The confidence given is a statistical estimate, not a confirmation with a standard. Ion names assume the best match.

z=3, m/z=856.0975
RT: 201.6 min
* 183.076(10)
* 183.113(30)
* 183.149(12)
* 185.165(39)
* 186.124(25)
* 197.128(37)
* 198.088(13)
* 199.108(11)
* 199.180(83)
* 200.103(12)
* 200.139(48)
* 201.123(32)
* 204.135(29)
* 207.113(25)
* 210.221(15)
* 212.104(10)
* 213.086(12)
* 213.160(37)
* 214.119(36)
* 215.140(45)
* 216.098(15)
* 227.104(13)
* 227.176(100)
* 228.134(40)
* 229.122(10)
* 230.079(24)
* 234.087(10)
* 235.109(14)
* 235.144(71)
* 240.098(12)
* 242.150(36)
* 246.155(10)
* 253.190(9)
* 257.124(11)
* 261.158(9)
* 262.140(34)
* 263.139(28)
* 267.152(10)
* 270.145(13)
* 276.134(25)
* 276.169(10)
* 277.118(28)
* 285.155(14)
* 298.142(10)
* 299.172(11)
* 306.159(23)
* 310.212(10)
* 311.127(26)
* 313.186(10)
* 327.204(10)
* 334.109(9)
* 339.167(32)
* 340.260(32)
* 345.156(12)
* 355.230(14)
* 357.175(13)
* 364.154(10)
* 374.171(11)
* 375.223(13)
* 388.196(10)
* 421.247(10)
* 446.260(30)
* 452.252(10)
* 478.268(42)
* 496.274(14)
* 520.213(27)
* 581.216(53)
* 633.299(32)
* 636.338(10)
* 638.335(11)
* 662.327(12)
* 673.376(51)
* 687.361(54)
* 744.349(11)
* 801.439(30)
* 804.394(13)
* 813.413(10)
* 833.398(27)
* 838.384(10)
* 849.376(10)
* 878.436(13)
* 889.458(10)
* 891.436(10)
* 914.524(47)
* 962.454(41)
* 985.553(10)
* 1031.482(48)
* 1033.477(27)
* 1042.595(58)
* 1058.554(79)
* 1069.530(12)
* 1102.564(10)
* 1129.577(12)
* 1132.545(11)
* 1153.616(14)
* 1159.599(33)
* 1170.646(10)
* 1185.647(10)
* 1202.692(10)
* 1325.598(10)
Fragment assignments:
183.149 a2+
262.140 y2+
375.223 y3+
446.260 y4+
673.376 y6+
744.349 b6+
801.439 y7+
891.436 b7+
914.524 y8+
962.454 b8+
985.553 y9+
1031.482 b9-H2O+
1042.595 y10+
1153.616 y11-NH3+
1170.646 y11+
1325.598 b11+
Leading candidate: LPEFQEFASFEAQGALQNLAIDK
ID confidence: secure
Theoretical neutral mass: 2565.2751 Da
Mass error: -1.7 ppm
Intensity explained: 19%
Bond coverage: 13 of 22
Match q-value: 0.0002
Stretches of unproven order: L1-E6, S9-E11, N18-L19, D22-K23

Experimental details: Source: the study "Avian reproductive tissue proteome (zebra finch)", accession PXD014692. The sample derives from Taeniopygia guttata. Recorded for this sample: run type: fraction series; extract: RIPA buffer protein extract, SDS-PAGE in-gel tryptic digest. Cleaved with trypsin. Fragmentation by HCD; spectra measured on Q Exactive.